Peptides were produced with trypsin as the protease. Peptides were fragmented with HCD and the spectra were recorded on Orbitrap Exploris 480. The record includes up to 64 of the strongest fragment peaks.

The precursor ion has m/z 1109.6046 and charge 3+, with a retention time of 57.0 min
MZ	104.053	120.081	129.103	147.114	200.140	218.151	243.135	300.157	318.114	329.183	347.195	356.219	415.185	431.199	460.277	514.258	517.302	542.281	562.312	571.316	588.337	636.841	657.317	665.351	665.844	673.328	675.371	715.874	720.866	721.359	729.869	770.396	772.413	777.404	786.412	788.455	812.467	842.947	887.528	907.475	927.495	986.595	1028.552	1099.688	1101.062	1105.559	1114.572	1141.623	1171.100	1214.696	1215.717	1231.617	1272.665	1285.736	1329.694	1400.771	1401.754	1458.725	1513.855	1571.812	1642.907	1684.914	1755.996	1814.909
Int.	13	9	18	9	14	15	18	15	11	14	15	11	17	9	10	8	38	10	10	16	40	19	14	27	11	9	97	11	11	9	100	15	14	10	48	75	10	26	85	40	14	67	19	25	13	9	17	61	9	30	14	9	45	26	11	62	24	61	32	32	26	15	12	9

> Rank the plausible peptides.
NLTVRVEDTLMGEILEIDADLVVLSAGLEAK
Confidence: 99%
Alternatives: none found

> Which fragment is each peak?
| m/z | ion |
|---|---|
| 104.053 | M immonium |
| 129.103 | y1-H2O |
| 147.114 | y1 |
| 200.140 | a2 |
| 218.151 | y2 |
| 243.135 | EI internal |
| 300.157 | GEI internal |
| 318.114 | MGE internal |
| 329.183 | b3 |
| 347.195 | y3 |
| 356.219 | EIL internal |
| 415.185 | IDAD internal |
| 431.199 | LMGE internal |
| 460.277 | y4 |
| 517.302 | y5 |
| 562.312 | b10-H2O++ |
| 571.316 | b10++ |
| 588.337 | y6 |
| 636.841 | b11++ |
| 665.351 | b12++ |
| 675.371 | y7 |
| 720.866 | b13-H2O++ |
| 721.359 | b13-NH3++ |
| 729.869 | b13++ |
| 777.404 | b14-H2O++ |
| 786.412 | b14++ |
| 788.455 | y8 |
| 812.467 | b7 |
| 842.947 | b15++ |
| 887.528 | y9 |
| 907.475 | b16++ |
| 927.495 | b8 |
| 986.595 | y10 |
| 1028.552 | b9 |
| 1099.688 | y11 |
| 1105.559 | b20-H2O++ |
| 1114.572 | b20++ |
| 1141.623 | b10 |
| 1171.100 | b21++ |
| 1214.696 | y12 |
| 1272.665 | b11 |
| 1285.736 | y13 |
| 1329.694 | b12 |
| 1400.771 | y14 |
| 1458.725 | b13 |
| 1513.855 | y15 |
| 1571.812 | b14 |
| 1642.907 | y16 |
| 1684.914 | b15 |
| 1755.996 | y17 |

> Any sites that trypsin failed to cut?
Yes; the enzyme missed 1, after R5.

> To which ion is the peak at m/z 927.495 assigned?
The peak at m/z 927.495 is the ion b8, which here means the first 8 residues (NLTVRVED), charge 1+.

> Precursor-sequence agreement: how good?
Expected m/z 1109.5970; deviation +6.9 ppm.

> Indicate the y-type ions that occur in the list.
y1, y2, y3, y4, y5, y6, y7, y8, y9, y10, y11, y12, y13, y14, y15, y16 and y17.